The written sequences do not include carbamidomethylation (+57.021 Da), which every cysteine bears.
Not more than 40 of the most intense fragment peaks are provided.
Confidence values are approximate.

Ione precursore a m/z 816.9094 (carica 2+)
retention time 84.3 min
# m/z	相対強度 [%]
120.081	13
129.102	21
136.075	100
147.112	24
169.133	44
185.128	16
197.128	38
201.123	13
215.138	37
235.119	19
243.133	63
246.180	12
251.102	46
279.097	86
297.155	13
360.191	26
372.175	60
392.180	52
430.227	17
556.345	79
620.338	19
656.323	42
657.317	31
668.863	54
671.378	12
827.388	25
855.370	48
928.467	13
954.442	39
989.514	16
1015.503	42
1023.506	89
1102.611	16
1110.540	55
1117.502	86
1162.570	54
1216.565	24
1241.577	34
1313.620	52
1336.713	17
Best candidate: LEEVFSEQDPAQLK, 99%
Mods: none | Theoretical neutral mass: 1631.8043 Da | Precursor error: -0.0 ppm | Intensity explained: 27% | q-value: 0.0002 | Observed mass: 1631.804 Da
Interpreted peaks: 556.35: y5 | 243.13: b2 | 372.18: b3 | 1162.57: y10 | 1015.50: y9 | 215.14: a2 | 147.11: y1 | 129.10: y1-H2O | 928.47: y8 | 120.08: imm. F | 297.16: int(PAQ)

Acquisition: Digestion of the proteins employed trypsin. Fragmentation | HCD.